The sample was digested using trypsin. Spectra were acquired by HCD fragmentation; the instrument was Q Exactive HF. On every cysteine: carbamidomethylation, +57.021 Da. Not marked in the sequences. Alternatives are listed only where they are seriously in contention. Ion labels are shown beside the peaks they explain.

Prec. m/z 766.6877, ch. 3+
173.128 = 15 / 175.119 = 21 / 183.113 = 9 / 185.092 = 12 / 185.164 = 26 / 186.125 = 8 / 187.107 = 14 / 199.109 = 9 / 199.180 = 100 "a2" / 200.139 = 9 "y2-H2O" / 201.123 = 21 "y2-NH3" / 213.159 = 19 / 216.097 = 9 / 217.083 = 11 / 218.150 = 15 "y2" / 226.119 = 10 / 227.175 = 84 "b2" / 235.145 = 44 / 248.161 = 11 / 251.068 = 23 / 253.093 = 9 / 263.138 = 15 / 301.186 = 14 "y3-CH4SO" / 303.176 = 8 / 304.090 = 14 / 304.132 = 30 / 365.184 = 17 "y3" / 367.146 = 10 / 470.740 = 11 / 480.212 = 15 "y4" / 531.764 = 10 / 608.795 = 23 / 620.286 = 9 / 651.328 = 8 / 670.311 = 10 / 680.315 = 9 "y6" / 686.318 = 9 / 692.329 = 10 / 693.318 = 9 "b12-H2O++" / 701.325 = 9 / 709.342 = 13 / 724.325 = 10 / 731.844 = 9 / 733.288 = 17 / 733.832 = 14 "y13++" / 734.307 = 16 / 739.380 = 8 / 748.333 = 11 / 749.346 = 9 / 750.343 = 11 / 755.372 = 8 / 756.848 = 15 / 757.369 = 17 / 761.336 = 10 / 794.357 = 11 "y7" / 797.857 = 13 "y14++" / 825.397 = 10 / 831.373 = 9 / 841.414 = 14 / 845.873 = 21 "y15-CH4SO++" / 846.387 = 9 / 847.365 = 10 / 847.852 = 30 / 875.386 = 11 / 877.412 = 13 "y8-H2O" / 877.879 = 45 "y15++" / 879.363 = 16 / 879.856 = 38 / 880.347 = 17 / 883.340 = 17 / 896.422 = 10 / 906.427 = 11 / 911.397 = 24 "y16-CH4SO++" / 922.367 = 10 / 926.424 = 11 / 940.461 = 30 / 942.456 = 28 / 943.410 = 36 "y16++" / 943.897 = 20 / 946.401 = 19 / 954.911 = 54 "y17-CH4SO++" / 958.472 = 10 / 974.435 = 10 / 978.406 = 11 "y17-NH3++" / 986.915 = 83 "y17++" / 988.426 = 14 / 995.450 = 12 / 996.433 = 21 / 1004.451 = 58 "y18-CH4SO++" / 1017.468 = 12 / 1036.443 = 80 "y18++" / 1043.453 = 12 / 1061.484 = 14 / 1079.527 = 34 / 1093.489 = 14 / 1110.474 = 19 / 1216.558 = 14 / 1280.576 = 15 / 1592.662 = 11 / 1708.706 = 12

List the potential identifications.
LLVSMCQGNRDETNTVDM(+15.99)AK (99%)

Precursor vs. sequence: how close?
Error in ppm: -1.6 (calculated m/z 766.6889).

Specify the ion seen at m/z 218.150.
m/z 218.150 is labelled y2, which refers to the last 2 residues (AK), charge 1+.

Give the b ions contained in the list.
b2.